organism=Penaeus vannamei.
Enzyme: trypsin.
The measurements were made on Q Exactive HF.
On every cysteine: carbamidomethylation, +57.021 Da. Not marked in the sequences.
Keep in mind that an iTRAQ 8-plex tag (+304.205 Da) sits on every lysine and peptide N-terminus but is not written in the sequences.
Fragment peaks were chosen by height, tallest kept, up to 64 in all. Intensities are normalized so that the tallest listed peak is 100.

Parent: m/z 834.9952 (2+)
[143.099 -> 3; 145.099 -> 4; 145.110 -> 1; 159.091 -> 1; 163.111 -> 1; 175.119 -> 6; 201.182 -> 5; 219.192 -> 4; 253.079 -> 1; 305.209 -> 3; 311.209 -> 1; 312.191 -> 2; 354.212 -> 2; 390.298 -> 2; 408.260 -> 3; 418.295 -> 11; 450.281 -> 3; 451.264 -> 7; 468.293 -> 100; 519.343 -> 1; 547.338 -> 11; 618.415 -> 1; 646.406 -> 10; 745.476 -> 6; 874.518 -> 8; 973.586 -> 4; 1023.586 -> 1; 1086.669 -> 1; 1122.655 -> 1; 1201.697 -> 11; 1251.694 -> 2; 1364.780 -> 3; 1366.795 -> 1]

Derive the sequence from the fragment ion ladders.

The precursor ion at m/z 834.9952 carries charge 2+, so its neutral mass is 1667.976 Da.

y series, C-terminal residue first, counted from water plus a proton (19.018):
y1 175.119: +156.101 = R
y? 468.293: +293.174 = maybe H + R; order not shown
y? 1023.586: +555.293 = residues left unassigned
y? 1122.655: +99.069 = V
y? 1251.694: +129.039 = E
How far from the last y ion to MH+? 417.29 = L/I with the terminal +304.21

Series: b; read from: N-terminus; start: a proton (1.007):
b1 418.295: +417.288 = L/I with the terminal +304.21
b2 547.338: +129.043 = E
b3 646.406: +99.068 = V
b4 745.476: +99.070 = V
b5 874.518: +129.042 = E
b6 973.586: +99.068 = V
b7 1086.669: +113.083 = L/I
b8 1201.697: +115.028 = D

Together the steps give LEVVEVLD[293.174 Da]R, with each open stretch written as its mass. Each L may be isoleucine.

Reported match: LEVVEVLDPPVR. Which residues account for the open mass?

293.174 Da is PPV, whose residues add up to 293.174.
The whole peptide comes to 1667.976 Da, against 1667.976 measured.

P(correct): 0.99
Assignments:
* 175.119 = y1
* 468.293 = y4
* 1023.586 = y9
* 1122.655 = y10
* 1251.694 = y11
* 418.295 = b1
* 547.338 = b2
* 646.406 = b3
* 745.476 = b4
* 874.518 = b5
* 973.586 = b6
* 1086.669 = b7
* 1201.697 = b8
* 354.212 = y3-NH3
* 450.281 = y4-H2O
* 451.264 = y4-NH3
* 390.298 = a1
* 519.343 = a2
* 618.415 = a3